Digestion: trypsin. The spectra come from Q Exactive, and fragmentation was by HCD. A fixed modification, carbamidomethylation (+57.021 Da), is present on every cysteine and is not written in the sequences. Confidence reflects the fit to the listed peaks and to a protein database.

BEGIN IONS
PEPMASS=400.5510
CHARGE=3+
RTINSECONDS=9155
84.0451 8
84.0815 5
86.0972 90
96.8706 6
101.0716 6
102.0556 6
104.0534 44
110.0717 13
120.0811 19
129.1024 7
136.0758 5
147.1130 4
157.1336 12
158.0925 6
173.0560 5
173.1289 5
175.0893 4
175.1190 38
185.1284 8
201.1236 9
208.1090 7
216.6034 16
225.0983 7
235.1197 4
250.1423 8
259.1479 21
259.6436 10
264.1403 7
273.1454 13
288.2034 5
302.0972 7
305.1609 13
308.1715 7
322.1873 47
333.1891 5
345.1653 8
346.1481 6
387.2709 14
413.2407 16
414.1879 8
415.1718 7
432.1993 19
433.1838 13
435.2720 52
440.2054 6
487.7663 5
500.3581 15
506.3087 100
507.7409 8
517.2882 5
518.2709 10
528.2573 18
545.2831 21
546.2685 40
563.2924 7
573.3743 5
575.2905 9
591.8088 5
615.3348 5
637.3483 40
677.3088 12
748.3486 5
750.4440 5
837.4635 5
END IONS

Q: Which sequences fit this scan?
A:
1) QPHSLMALFR (firm)

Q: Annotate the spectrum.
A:
m/z 84.0451: immonium Q-NH3
m/z 86.0972: immonium L/I
m/z 101.0716: a1
m/z 104.0534: immonium M
m/z 110.0717: immonium H
m/z 120.0811: immonium F
m/z 157.1336: internal AL-CO
m/z 158.0925: y1-NH3
m/z 173.1289: internal SL-CO
m/z 175.1190: y1
m/z 185.1284: internal AL
m/z 201.1236: internal SL
m/z 208.1090: b2-H2O
m/z 216.6034: b4-H2O(2+)
m/z 225.0983: internal HS
m/z 235.1197: internal PH
m/z 273.1454: b5-H2O(2+)
m/z 305.1609: y2-NH3
m/z 322.1873: y2
m/z 345.1653: b3-H2O
m/z 346.1481: b3-NH3
m/z 432.1993: b4-H2O
m/z 433.1838: b4-NH3
m/z 435.2720: y3
m/z 487.7663: y8(2+)
m/z 506.3087: y4
m/z 545.2831: b5-H2O
m/z 546.2685: b5-NH3
m/z 563.2924: b5
m/z 637.3483: y5
m/z 677.3088: b6-NH3
m/z 748.3486: b7-NH3
m/z 837.4635: y7

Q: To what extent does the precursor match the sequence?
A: That is an error of +2.6 ppm, since the calculated m/z is 400.5500.

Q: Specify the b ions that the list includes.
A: b5.

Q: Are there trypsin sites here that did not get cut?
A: Zero.

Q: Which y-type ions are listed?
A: y1, y2, y3, y4, y5, y7 and y8.